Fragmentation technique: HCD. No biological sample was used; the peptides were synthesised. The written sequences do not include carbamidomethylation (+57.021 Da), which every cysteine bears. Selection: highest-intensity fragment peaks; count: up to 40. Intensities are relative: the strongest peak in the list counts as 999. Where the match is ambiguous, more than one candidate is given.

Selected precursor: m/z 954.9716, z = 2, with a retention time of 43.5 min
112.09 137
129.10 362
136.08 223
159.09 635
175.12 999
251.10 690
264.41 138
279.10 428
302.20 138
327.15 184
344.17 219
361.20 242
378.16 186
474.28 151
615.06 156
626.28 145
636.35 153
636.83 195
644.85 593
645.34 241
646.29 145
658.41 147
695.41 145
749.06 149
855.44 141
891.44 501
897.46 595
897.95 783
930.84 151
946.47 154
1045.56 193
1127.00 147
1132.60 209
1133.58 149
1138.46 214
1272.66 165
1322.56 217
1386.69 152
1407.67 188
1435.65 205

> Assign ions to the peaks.
| m/z | ion |
|---|---|
| 112.09 | imm(R-NH3) |
| 136.08 | imm(Y) |
| 159.09 | imm(W) |
| 175.12 | y1 |
| 251.10 | a2 |
| 279.10 | b2 |
| 344.17 | y2-NH3 |
| 361.20 | y2 |
| 378.16 | b3 |
| 474.28 | y3 |
| 626.28 | b10++ |
| 636.35 | y10-NH3++ |
| 644.85 | y10++ |
| 658.41 | y5 |
| 897.46 | y14++ |
| 897.95 | y14++ M+1 |
| 946.47 | precursor-NH3++ |
| 1045.56 | y8 |
| 1132.60 | y9 |
| 1138.46 | b9 |
| 1322.56 | b11 |
| 1386.69 | y11-NH3 |
| 1407.67 | a12 |
| 1435.65 | b12 |

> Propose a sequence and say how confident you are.
  DYVQDRSCNLALIWR (confidence 99%)

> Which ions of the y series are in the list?
y1, y2, y3, y5, y8, y9, y10 and y14.

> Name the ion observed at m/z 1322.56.
You are looking at b11 at m/z 1322.56, which corresponds to the first 11 residues (DYVQDRSCNLA), charge 1+.

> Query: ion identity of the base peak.
It is y1 at m/z 175.12: the last residue (R), charge 1+.